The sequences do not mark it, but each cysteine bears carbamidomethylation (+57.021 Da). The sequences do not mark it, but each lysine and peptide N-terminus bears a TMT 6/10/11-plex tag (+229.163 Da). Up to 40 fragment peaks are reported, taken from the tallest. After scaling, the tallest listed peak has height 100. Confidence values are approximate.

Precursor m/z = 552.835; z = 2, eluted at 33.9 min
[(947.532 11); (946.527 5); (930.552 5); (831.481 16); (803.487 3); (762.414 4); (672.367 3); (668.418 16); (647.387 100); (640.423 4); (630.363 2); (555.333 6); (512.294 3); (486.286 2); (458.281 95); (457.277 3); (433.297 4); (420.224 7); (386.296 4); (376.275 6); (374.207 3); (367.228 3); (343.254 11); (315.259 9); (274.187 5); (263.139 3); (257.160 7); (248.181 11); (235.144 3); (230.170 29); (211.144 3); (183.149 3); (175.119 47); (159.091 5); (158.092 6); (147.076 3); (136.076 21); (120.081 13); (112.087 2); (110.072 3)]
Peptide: IDPIYVR, probability 0.99
Theoretical neutral mass: 1103.6542 Da; Matched intensity: 84%; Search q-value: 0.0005; Observed mass: 1103.655 Da
Ion assignments: [(112.087, "imm R-NH3"), (136.076, "imm Y"), (158.092, "y1-NH3"), (175.119, "y1"), (183.149, "internal PI-CO"), (211.144, "internal PI"), (230.170, "cleaved tag"), (235.144, "internal YV-CO"), (257.160, "y2-NH3"), (263.139, "internal YV"), (274.187, "y2"), (315.259, "a1"), (343.254, "b1"), (374.207, "internal PIY"), (420.224, "y3-NH3"), (458.281, "b2"), (555.333, "b3"), (630.363, "y5-NH3"), (640.423, "a4"), (647.387, "y5"), (668.418, "b4"), (762.414, "y6"), (803.487, "a5"), (831.481, "b5"), (930.552, "b6")]

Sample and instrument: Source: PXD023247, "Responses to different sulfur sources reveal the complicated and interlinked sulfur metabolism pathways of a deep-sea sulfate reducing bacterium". Species: Oceanidesulfovibrio marinus. Sample details: run type: fraction series; strain: CS1; material: cells. The proteins underwent trypsin digestion. Setup: Q Exactive Plus, HCD.